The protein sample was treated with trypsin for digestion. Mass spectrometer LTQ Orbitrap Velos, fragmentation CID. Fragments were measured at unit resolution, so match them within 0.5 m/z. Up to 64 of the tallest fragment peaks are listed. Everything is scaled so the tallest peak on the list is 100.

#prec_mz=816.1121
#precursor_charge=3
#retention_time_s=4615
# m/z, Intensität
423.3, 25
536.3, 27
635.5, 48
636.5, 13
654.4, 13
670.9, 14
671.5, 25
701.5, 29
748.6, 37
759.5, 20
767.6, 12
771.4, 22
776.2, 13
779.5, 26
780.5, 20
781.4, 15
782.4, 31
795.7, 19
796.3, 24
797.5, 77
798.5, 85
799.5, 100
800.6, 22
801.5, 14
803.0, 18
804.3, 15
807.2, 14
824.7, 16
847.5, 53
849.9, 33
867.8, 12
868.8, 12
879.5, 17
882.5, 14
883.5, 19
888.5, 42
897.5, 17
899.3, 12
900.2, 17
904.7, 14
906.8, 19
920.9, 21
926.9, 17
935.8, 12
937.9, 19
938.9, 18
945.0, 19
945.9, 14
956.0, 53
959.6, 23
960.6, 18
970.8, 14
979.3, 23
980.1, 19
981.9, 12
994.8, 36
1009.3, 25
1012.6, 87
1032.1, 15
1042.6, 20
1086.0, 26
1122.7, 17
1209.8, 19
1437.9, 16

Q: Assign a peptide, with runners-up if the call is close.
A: SNDLQLQPLDLSQFVIVLFEK [near certain]

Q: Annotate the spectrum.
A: 423.3 (y3); 536.3 (y4); 635.5 (y5); 636.5 (y5 iso1); 671.5 (b6); 748.6 (y6); 776.2 (y13++); 782.4 (b7-NH3); 799.5 (b7); 824.7 (y14++); 847.5 (y7); 849.9 (b15++); 879.5 (b8-NH3 or y15-H2O++); 888.5 (y15++); 906.8 (b16++); 945.0 (y16++); 956.0 (b17++); 994.8 (y8); 1009.3 (y17++); 1012.6 (b18++); 1122.7 (y9); 1209.8 (y10); 1437.9 (y12)

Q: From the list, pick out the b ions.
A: b6, b7, b15, b16, b17 and b18.